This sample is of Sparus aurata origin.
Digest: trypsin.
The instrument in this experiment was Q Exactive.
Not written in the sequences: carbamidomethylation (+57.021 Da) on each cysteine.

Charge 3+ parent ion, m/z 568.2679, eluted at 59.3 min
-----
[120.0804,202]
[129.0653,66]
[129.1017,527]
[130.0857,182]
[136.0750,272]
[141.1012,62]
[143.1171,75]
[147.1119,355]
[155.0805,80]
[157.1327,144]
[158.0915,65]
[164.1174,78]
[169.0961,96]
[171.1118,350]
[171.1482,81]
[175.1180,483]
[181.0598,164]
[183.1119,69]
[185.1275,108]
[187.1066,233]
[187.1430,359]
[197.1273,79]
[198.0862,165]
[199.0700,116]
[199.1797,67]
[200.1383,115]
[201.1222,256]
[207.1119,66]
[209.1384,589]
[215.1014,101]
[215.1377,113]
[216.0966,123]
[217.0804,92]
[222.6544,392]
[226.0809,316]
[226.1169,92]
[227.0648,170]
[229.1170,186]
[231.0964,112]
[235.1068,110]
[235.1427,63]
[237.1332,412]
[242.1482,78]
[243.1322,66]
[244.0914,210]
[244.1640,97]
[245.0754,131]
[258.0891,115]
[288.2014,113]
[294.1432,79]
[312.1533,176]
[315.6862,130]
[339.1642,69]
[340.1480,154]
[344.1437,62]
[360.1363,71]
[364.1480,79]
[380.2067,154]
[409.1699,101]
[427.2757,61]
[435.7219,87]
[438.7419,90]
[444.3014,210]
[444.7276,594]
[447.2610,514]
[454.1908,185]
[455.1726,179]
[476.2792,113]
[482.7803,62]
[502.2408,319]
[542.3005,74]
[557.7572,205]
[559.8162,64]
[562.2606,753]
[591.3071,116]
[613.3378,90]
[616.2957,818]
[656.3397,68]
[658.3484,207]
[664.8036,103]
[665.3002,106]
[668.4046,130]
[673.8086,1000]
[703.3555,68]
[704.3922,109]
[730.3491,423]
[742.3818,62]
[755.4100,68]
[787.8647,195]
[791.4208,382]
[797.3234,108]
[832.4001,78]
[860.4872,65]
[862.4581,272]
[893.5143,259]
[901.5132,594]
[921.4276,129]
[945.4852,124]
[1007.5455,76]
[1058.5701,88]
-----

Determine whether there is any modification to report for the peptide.
None.

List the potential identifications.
{"QDIDVEDEEADLRR": "99%"}

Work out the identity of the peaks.
673.81 → y11^2
616.30 → y10^2
562.26 → prec-H2O^3
444.73 → y7^2
175.12 → y1
730.35 → y12^2
222.65 → y3^2
502.24 → y8^2
226.08 → b2-H2O
201.12 → internal-DI-CO
187.11 → internal-DV-CO
244.09 → b2
444.30 → y3
557.76 → y9-H2O^2
787.86 → y13^2
229.12 → internal-DI
454.19 → b4-H2O
455.17 → b4-NH3
227.06 → b2-NH3
340.15 → b3-NH3
380.21 → y6^2
245.08 → internal-ED
315.69 → y5^2
216.10 → a2
797.32 → b7-H2O
665.30 → y11-NH3^2
664.80 → y11-H2O^2
215.10 → internal-DV
217.08 → internal-ED-CO
613.34 → y5-NH3
435.72 → y7-H2O^2
542.30 → y4-NH3
339.16 → b3-H2O
158.09 → y1-NH3
742.38 → y6-NH3
344.14 → internal-DID
427.28 → y3-NH3

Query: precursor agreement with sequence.
The error is +0.8 ppm relative to the theoretical m/z of 568.2675.

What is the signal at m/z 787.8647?
At m/z 787.8647 the ion is y13^2, which denotes the last 13 residues (DIDVEDEEADLRR), charge 2+.

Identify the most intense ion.
The identity of the m/z 673.8086 peak is y11^2: the last 11 residues (DVEDEEADLRR), charge 2+.

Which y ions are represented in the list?
y1, y3, y5, y6, y7, y8, y10, y11, y12 and y13.